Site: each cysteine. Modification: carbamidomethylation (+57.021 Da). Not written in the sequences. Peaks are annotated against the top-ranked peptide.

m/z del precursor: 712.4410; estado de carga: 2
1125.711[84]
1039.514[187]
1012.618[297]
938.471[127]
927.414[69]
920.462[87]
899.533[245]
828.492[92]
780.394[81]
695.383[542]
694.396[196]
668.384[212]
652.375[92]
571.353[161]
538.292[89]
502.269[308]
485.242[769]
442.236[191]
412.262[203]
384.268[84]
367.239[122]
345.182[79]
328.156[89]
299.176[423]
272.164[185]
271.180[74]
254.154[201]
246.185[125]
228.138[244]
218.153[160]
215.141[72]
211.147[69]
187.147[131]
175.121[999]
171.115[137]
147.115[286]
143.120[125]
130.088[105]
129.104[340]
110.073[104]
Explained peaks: 129.10 [y1-H2O]; 130.09 [y1-NH3]; 147.12 [y1]; 228.14 [b3]; 246.19 [y2]; 271.18 [a4]; 299.18 [b4]; 384.27 [a5]; 412.26 [b5]; 571.35 [y5]; 828.49 [y7]; 899.53 [y8]; 1012.62 [y9]; 1125.71 [y10]
Leading candidate: GAVAILAEKPVEVK
Confidence: firm, 99%
Modified residues: none | Mass error: +16.0 ppm | Explained intensity: 34% | Protein: UDP-N-acetylmuramoyl-L-alanyl-D-glutamate--2,6-diaminopimelate ligase (murE, A0A1D2LWG4) | Protein's organism: Brochothrix thermosphacta | Observed mass: 1422.867 Da

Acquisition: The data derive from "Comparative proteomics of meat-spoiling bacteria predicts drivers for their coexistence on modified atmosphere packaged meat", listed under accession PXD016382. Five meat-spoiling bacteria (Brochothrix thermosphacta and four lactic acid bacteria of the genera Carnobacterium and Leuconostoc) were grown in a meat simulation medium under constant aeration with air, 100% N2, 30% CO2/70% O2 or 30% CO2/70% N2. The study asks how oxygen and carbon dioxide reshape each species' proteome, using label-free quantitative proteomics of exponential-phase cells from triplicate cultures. The sample: material: bacterial cells; medium: meat simulation medium; time: exponential growth phase. Peptides were produced with trypsin as the protease. Fragmentation: HCD; instrument: Q Exactive HF-X.